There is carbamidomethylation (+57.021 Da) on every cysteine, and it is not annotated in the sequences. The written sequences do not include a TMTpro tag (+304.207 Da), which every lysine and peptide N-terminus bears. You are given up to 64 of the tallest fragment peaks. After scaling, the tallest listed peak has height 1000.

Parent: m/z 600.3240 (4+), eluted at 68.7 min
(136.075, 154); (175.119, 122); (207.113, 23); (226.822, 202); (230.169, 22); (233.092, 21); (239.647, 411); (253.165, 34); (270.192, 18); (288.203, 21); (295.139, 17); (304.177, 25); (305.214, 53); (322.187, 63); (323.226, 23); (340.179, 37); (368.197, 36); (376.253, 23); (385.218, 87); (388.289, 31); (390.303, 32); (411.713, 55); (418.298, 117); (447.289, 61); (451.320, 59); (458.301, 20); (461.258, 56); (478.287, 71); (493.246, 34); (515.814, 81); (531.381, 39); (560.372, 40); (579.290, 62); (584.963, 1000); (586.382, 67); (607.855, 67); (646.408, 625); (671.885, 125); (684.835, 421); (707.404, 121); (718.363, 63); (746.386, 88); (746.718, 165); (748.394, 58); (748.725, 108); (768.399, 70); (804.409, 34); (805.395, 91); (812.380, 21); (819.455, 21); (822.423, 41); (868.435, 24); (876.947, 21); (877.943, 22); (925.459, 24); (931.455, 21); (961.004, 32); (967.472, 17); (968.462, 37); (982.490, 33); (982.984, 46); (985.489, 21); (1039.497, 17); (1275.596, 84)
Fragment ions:
* 136.075 = immonium Y
* 175.119 = y1
* 239.647 = y3^2+
* 270.192 = int IR
* 304.177 = int FR
* 305.214 = intact tag
* 368.197 = y6^2+
* 385.218 = int DIR
* 390.303 = a1
* 411.713 = y7^2+
* 418.298 = b1
* 458.301 = b5^2+
* 461.258 = y3-17
* 478.287 = y3
* 493.246 = y8^2+
* 515.814 = b6^2+
* 531.381 = b2
* 584.963 = y15^3+
* 607.855 = b8^2+
* 646.408 = b3
* 671.885 = b9^2+
* 684.835 = y12^2+
* 707.404 = b10^2+
* 718.363 = y6-17
* 804.409 = y7-18
* 805.395 = y7-17
* 822.423 = y7
* 868.435 = y15-17^2+
* 876.947 = y15^2+
* 961.004 = b15^2+
* 967.472 = y8-18
* 968.462 = y8-17
* 982.490 = y17-17^2+
* 982.984 = y17-17^2+ iso1
* 985.489 = y8
* 1039.497 = y9-17
Matches:
  LLDIRDPSQAYSAADFRR: almost certain
PTMs: only the fixed ones | Formula: C99[13C]7H169N29[15N]2O32 | Monoisotopic mass: 2397.2725 Da | Bond coverage: 12 of 17 | Order not shown by the fragments: I4-R5, P7-S8, A13-D15, F16-R17

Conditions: Digestion enzyme: trypsin. Recorded on Orbitrap Fusion Lumos.